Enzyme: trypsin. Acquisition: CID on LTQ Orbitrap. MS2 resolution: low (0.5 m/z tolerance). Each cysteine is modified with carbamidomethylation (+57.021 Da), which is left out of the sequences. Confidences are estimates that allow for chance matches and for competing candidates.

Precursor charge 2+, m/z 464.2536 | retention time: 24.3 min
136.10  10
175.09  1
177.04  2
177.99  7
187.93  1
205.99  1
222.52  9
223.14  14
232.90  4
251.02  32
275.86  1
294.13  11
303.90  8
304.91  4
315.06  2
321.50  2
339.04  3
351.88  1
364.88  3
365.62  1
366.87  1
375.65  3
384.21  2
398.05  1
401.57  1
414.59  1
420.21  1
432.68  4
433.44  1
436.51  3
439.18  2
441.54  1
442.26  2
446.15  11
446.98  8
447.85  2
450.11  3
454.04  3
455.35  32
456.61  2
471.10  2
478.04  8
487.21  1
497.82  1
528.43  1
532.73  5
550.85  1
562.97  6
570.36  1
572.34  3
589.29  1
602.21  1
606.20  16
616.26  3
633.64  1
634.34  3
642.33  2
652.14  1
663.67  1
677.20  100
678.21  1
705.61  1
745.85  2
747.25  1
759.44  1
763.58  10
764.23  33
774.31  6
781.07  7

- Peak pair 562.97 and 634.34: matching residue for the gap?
  The step is 71.37; alanine (A) has residue mass 71.04 and matches it.

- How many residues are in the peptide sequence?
  8 residues in total.

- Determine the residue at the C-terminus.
  K = lysine.

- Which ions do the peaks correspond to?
  - 294.13: y2
- 364.88: y3
- 478.04: y4
- 606.20: y5
- 677.20: y6
- 339.04: y6(2+)
- 764.23: y7
- 251.02: b2
- 450.11: b4
- 562.97: b5
- 634.34: b6
- 781.07: b7
- 232.90: b2-18
- 303.90: b3-18
- 616.26: b6-18
- 223.14: a2
- 455.35: precursor-18(2+)
- 678.21: y6+i

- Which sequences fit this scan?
  YSAQLAFK
Confidence: 99%